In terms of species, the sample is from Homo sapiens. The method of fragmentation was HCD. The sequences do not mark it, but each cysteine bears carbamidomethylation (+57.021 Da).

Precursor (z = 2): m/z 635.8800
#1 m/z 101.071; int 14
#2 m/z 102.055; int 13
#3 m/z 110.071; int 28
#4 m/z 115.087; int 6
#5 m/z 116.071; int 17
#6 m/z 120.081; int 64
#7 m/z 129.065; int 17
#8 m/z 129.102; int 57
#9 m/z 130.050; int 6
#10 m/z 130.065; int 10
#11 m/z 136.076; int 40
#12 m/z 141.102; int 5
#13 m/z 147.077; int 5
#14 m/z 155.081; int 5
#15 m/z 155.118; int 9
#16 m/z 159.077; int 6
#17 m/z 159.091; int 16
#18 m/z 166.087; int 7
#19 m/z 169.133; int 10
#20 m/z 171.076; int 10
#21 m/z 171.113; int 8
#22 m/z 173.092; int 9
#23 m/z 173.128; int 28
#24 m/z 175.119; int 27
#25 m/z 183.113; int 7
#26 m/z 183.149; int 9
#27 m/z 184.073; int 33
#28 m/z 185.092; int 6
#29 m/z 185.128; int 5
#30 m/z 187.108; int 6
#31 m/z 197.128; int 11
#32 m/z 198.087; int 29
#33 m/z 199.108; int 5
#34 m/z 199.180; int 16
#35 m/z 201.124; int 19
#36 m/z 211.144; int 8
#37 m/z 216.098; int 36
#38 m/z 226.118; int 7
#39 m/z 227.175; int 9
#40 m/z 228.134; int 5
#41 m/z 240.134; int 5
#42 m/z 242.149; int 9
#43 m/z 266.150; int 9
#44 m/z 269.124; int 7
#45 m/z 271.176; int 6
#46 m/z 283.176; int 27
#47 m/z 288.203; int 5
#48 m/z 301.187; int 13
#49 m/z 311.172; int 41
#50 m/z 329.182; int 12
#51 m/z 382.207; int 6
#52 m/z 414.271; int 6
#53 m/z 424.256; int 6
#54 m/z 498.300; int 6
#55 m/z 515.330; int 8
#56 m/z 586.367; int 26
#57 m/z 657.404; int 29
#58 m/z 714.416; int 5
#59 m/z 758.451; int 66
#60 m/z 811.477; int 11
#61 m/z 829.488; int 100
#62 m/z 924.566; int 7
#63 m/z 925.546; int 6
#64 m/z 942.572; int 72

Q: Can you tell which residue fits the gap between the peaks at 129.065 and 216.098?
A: Measured gap 87.033 versus residue mass 87.032: a match to serine (S).

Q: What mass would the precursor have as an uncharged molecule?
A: A neutral mass of 1269.745 Da follows from (m/z − 1.00728) × 2.

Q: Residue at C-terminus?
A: R, arginine.

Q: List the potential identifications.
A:
- GASILATAANLLR	0.99

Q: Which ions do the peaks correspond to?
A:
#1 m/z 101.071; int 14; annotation a2
#2 m/z 102.055; int 13; annotation ?
#3 m/z 110.071; int 28; annotation ?
#4 m/z 115.087; int 6; annotation ?
#5 m/z 116.071; int 17; annotation ?
#6 m/z 120.081; int 64; annotation ?
#7 m/z 129.065; int 17; annotation b2
#8 m/z 129.102; int 57; annotation ?
#9 m/z 130.050; int 6; annotation ?
#10 m/z 130.065; int 10; annotation ?
#11 m/z 136.076; int 40; annotation ?
#12 m/z 141.102; int 5; annotation ?
#13 m/z 147.077; int 5; annotation ?
#14 m/z 155.081; int 5; annotation internal AT-H2O
#15 m/z 155.118; int 9; annotation ?
#16 m/z 159.077; int 6; annotation internal AS
#17 m/z 159.091; int 16; annotation ?
#18 m/z 166.087; int 7; annotation ?
#19 m/z 169.133; int 10; annotation ?
#20 m/z 171.076; int 10; annotation ?
#21 m/z 171.113; int 8; annotation ?
#22 m/z 173.092; int 9; annotation internal AT
#23 m/z 173.128; int 28; annotation internal SI-CO
#24 m/z 175.119; int 27; annotation y1
#25 m/z 183.113; int 7; annotation internal SI-H2O
#26 m/z 183.149; int 9; annotation ?
#27 m/z 184.073; int 33; annotation ?
#28 m/z 185.092; int 6; annotation ?
#29 m/z 185.128; int 5; annotation internal LA
#30 m/z 187.108; int 6; annotation ?
#31 m/z 197.128; int 11; annotation ?
#32 m/z 198.087; int 29; annotation b3-H2O
#33 m/z 199.108; int 5; annotation ?
#34 m/z 199.180; int 16; annotation internal IL-CO
#35 m/z 201.124; int 19; annotation internal SI
#36 m/z 211.144; int 8; annotation ?
#37 m/z 216.098; int 36; annotation b3
#38 m/z 226.118; int 7; annotation ?
#39 m/z 227.175; int 9; annotation internal IL
#40 m/z 228.134; int 5; annotation internal NL
#41 m/z 240.134; int 5; annotation ?
#42 m/z 242.149; int 9; annotation ?
#43 m/z 266.150; int 9; annotation ?
#44 m/z 269.124; int 7; annotation ?
#45 m/z 271.176; int 6; annotation y2-NH3
#46 m/z 283.176; int 27; annotation ?
#47 m/z 288.203; int 5; annotation y2
#48 m/z 301.187; int 13; annotation a4
#49 m/z 311.172; int 41; annotation b4-H2O
#50 m/z 329.182; int 12; annotation b4
#51 m/z 382.207; int 6; annotation ?
#52 m/z 414.271; int 6; annotation ?
#53 m/z 424.256; int 6; annotation b5-H2O
#54 m/z 498.300; int 6; annotation y4-NH3
#55 m/z 515.330; int 8; annotation y4
#56 m/z 586.367; int 26; annotation y5
#57 m/z 657.404; int 29; annotation y6
#58 m/z 714.416; int 5; annotation ?
#59 m/z 758.451; int 66; annotation y7
#60 m/z 811.477; int 11; annotation y8-H2O
#61 m/z 829.488; int 100; annotation y8
#62 m/z 924.566; int 7; annotation y9-H2O
#63 m/z 925.546; int 6; annotation y9-NH3
#64 m/z 942.572; int 72; annotation y9

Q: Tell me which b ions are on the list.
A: b2, b3 and b4.